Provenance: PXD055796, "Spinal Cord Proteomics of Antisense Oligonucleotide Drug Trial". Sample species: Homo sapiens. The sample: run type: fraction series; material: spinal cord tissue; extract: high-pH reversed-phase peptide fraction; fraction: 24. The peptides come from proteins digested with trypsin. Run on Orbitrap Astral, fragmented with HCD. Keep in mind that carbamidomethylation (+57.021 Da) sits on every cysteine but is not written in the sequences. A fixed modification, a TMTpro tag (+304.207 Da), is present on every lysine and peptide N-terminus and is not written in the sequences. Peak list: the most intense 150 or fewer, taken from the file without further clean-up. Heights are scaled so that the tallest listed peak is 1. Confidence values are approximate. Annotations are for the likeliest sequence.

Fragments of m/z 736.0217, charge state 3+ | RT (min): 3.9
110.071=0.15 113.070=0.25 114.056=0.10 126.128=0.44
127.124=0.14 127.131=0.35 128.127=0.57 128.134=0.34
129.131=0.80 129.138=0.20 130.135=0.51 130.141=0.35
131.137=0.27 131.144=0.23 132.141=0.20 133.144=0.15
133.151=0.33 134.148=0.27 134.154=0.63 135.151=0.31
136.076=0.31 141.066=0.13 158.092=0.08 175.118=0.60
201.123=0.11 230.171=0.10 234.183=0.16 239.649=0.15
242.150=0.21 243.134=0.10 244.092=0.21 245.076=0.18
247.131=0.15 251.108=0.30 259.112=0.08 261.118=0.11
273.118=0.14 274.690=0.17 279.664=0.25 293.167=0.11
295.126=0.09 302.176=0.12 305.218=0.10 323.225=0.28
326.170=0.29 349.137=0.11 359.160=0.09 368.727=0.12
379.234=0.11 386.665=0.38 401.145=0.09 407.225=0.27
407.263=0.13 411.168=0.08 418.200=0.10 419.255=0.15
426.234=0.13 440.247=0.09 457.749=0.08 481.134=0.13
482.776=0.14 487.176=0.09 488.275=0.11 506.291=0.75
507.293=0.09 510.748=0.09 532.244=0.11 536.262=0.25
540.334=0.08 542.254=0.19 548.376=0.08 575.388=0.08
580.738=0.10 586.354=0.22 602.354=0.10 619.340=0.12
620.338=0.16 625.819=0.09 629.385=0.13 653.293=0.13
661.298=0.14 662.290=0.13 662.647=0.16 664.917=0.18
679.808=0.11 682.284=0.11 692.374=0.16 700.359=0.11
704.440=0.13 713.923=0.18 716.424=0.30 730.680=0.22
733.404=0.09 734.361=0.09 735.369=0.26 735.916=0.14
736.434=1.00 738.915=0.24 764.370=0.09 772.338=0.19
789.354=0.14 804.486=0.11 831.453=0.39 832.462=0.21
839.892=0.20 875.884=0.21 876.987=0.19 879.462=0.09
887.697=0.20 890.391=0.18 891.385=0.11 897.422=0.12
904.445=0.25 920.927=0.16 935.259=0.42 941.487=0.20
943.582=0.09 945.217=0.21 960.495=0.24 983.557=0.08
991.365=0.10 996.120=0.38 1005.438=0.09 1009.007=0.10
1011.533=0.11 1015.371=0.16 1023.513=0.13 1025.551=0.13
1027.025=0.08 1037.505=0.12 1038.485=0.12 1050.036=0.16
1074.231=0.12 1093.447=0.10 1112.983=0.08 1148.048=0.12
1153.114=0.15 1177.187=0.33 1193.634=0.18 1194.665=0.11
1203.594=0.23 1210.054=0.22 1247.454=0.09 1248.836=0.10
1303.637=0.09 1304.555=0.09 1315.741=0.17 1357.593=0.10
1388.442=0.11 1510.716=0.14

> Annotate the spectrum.
175.118 is y1 +R | 418.200 is y3 +QD | 532.244 is y4 +N | 661.298 is y5 +E | 789.354 is y6 +Q | 890.391 is y7 +T | 419.255 is b1 +N | 506.291 is b2 +S | 716.424 is b4 +PL | 831.453 is b5 +D | 960.495 is b6 +E | 1203.594 is b8 +EN | 158.092 is y1-NH3 | 273.118 is y2-NH3 | 386.665 is y6-NH3++ | 1357.593 is y11-H2O | 488.275 is b2-H2O | 326.170 is internal PLD | 487.176 is internal ENQD | 126.128 is tag reporter | 127.124 is tag reporter | 127.131 is tag reporter | 128.127 is tag reporter | 128.134 is tag reporter | 129.131 is tag reporter | 129.138 is tag reporter | 130.135 is tag reporter | 130.141 is tag reporter | 131.137 is tag reporter | 131.144 is tag reporter | 132.141 is tag reporter | 133.144 is tag reporter | 133.151 is tag reporter | 134.148 is tag reporter | 134.154 is tag reporter | 135.151 is tag reporter | 507.293 is b2 13C | 832.462 is b5 13C

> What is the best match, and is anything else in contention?
#1 NSPLDEENLTQENQDR	0.99

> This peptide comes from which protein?
Alpha-1-antichymotrypsin (SERPINA3, P01011), residues 26 to 41.

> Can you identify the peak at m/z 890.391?
The peak at m/z 890.391 is the ion y7, which here means the last 7 residues (TQENQDR), charge 1+.

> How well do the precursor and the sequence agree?
Calculation gives m/z 736.0230, hence an error of -1.7 ppm.

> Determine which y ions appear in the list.
y1, y3, y4, y5, y6 and y7.